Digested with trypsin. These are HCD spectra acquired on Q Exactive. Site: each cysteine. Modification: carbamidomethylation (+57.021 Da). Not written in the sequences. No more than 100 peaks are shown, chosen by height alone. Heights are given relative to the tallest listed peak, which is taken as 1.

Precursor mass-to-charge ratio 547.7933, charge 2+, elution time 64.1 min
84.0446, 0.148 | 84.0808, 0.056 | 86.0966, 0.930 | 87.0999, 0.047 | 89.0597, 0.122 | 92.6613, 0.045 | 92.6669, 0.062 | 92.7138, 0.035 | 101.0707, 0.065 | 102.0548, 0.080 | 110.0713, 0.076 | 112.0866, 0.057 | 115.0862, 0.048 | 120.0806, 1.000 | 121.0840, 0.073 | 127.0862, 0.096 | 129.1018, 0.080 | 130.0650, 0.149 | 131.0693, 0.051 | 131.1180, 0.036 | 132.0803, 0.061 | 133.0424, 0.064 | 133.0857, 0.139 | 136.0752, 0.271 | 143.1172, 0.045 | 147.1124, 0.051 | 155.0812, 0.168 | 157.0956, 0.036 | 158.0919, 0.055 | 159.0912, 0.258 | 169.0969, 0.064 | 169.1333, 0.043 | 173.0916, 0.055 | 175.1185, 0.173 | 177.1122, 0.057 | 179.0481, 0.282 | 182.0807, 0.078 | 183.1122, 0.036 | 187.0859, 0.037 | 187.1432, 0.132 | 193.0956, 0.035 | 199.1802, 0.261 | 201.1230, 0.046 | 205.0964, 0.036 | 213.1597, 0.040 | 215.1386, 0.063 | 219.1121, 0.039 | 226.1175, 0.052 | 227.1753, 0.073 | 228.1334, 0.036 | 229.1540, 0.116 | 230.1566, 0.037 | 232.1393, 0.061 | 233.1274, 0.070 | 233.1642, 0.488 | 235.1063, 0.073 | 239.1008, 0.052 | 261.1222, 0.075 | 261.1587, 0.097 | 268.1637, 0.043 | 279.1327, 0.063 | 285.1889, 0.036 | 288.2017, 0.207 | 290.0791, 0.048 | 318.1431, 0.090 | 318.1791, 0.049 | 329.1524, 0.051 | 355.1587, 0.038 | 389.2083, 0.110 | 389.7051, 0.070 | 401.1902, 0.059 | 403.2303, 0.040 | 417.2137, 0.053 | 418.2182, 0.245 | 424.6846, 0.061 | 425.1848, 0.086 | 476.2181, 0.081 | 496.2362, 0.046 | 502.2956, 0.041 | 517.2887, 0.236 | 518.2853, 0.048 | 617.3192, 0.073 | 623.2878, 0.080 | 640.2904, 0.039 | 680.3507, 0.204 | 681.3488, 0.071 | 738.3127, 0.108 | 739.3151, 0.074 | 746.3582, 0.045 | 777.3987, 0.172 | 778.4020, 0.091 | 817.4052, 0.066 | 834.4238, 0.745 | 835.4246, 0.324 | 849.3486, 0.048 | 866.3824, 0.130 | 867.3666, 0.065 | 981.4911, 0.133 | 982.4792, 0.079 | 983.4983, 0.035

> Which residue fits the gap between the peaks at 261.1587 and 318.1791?
It works out to 57.0204, which fits glycine (G) (residue mass 57.0215).

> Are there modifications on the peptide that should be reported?
No modifications to list.

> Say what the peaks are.
immonium L/I = 86.10, immonium L/I M+1 = 87.10, immonium R-NH3 = 112.09, immonium F = 120.08, immonium F M+1 = 121.08, int(GP-CO) = 127.09, immonium Y = 136.08, int(GP) = 155.08, y1-NH3+ = 158.09, immonium W = 159.09, y1+ = 175.12, int(FG) = 205.10, y2+ = 232.14, int(PY-CO) = 233.13, a2+ = 233.16, int(PY) = 261.12, b2+ = 261.16, int(GPY) = 318.14, b3+ = 318.18, y6++ = 389.21, y3-NH3+ = 401.19, int(GPYV) = 417.21, y3+ = 418.22, y4+ = 517.29, y5+ = 680.35, y5+ M+1 = 681.35, y6+ = 777.40, y6+ M+1 = 778.40, y7-NH3+ = 817.41, y7+ = 834.42, y7+ M+1 = 835.42, y8+ = 981.49

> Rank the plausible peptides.
* LFGPYVWGR (prob. 99%)